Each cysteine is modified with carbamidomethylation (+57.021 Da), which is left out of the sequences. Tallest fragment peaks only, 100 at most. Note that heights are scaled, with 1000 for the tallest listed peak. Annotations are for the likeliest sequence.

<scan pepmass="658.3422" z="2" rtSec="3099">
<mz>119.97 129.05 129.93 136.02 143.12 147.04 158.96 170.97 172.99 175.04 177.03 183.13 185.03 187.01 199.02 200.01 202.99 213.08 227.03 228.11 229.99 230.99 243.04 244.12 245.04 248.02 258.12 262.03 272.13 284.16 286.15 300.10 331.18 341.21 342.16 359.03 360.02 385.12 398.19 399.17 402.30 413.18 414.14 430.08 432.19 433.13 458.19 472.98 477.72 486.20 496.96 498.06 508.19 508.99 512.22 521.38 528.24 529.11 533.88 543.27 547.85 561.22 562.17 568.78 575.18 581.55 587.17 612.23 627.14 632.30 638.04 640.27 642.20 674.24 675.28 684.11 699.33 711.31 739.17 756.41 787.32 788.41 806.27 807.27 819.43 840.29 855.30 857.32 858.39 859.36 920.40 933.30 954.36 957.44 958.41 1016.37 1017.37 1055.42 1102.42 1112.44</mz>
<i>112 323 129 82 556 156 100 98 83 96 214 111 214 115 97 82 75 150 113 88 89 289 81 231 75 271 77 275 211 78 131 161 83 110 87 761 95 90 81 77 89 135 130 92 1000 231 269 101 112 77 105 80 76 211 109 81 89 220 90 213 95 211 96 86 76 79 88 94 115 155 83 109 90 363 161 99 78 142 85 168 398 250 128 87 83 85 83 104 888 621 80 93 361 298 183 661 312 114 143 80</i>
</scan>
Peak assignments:
m/z 129.05: y1-H2O
m/z 147.04: y1
m/z 202.99: a2
m/z 230.99: b2
m/z 248.02: y2
m/z 359.03: b3
m/z 360.02: b3 13C
m/z 430.08: a4
m/z 432.19: y4
m/z 433.13: y4 13C
m/z 458.19: b4
m/z 529.11: b5
m/z 543.27: y10 2+ or y5-H2O
m/z 561.22: y5
m/z 562.17: y5 13C
m/z 642.20: b6
m/z 674.24: y6
m/z 675.28: y6 13C
m/z 787.32: y7
m/z 788.41: y7 13C
m/z 858.39: y8
m/z 859.36: y8 13C
m/z 957.44: y9
m/z 958.41: y9 13C
Suggested sequence: DDQVAILEPSTK - firm
Monoisotopic mass: 1314.6667 Da | Matched intensity: 43% | Organism: Exaiptasia diaphana | Measured neutral mass: 1314.670 Da | Order not shown by the fragments: P9-S10

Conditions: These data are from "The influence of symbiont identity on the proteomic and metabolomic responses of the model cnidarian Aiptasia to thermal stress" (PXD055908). The sample material stems from Exaiptasia diaphana. The study asks how the identity of the dinoflagellate symbiont (native Breviolum minutum versus non-native Symbiodinium microadriaticum or Durusdinium trenchii) shapes the host proteome and metabolome response of the anemone Aiptasia to heat stress. Inoculated anemones were kept at control temperature or ramped to 32 °C, with 5 replicate jars per symbiont and temperature, and the host fraction was analysed. The sample: material: host tissue fraction (symbionts removed). The proteins were cleaved with trypsin. Measured on Orbitrap Fusion Lumos (HCD). Fragment m/z values are accurate only to about 0.5.